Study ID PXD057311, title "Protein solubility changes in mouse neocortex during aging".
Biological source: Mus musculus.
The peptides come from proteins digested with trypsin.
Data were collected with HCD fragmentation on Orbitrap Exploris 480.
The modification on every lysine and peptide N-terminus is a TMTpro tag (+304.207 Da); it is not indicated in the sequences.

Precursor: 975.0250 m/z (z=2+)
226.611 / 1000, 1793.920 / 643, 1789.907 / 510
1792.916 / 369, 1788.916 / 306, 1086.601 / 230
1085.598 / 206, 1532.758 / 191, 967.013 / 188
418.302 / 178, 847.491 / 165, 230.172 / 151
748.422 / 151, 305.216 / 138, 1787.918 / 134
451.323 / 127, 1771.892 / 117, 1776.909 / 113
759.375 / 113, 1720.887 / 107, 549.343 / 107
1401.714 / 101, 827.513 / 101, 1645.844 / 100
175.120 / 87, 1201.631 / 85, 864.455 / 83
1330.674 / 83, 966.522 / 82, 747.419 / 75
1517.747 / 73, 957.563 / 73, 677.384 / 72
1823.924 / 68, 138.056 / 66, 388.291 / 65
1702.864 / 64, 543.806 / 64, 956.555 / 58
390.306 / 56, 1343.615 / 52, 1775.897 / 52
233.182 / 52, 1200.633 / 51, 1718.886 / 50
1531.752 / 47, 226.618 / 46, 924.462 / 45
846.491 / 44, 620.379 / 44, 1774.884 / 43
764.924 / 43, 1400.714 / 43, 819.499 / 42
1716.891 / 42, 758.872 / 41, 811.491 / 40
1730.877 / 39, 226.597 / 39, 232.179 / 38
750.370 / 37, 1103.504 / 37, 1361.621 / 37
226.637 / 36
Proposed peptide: LMAEDEEGYRK
Est. probability: 0.99
Could also be: none
Modified residues: only the fixed ones
Molecular formula: C72[13C]14H139N17[15N]4O27S
Error: +6.8 ppm
Explained intensity: 19%
Bond coverage: 8 of 10
Explained peaks: 451.323 y1 | 827.513 y4 | 956.555 y5 | 1085.598 y6 | 1200.633 y7 | 1400.714 y9 | 1531.752 y10 | 418.302 b1 | 549.343 b2 | 620.379 b3 | 864.455 b5 | 390.306 a1 | 305.216 intact tag | 1086.601 y6 13C